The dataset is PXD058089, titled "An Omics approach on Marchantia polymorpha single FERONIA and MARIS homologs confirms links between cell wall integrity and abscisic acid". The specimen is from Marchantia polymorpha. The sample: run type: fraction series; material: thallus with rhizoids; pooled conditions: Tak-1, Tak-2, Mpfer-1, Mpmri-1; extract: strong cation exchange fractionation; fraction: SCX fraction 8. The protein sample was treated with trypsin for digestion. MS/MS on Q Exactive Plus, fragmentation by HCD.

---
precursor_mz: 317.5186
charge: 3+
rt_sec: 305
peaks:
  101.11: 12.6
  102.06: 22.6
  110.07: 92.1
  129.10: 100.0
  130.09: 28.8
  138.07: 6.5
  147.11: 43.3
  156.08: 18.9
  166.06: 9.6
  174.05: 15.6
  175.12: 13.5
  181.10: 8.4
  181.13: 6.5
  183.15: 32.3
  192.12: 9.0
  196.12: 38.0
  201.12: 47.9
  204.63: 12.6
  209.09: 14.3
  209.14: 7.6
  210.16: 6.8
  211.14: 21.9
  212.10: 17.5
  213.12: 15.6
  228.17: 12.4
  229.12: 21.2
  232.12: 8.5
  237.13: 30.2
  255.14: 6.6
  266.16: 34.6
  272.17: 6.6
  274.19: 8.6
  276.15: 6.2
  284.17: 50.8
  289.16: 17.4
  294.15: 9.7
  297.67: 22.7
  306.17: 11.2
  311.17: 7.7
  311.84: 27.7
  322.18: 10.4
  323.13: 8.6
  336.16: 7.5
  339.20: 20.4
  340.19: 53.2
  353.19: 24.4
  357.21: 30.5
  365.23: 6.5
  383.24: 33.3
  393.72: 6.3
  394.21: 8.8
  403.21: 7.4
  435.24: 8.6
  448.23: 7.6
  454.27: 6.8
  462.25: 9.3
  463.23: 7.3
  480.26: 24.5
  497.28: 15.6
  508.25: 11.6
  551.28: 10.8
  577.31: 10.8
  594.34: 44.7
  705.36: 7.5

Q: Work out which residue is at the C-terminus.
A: Residue: lysine (K).

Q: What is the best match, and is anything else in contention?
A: KVEPNVHK
Assignment confidence: confident, 99%
Lower-ranked matches: n/a

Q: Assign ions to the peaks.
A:
101.11	a1
102.06	imm(E)
110.07	imm(H)
129.10	y1-H2O
130.09	y1-NH3
147.11	y1
192.12	y3(2+)
201.12	int. VE-CO
209.14	int. VH-CO
210.16	b2-H2O
211.14	b2-NH3
212.10	int. PN
228.17	b2
229.12	int. VE
237.13	int. VH
266.16	y2-H2O
284.17	y2
289.16	y5-NH3(2+)
297.67	y5(2+)
311.17	int. PNV
311.84	precursor-NH3(3+)
339.20	b3-H2O
340.19	b3-NH3
353.19	y6-H2O(2+)
357.21	b3
365.23	y3-H2O
383.24	y3
393.72	b7-H2O(2+)
394.21	b7-NH3(2+)
403.21	y7-NH3(2+)
448.23	int. PNVH
454.27	b4
480.26	y4-NH3
497.28	y4
551.28	b5-NH3
577.31	y5-NH3
594.34	y5
705.36	y6-H2O

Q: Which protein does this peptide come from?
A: STI1 domain-containing protein (AXG93_3426s1030, A0A176VC37), residues 299 to 306 (shared; other genes: 1).

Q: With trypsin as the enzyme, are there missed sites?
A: 1 altogether: after K1.

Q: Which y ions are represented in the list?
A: y1, y2, y3, y4 and y5.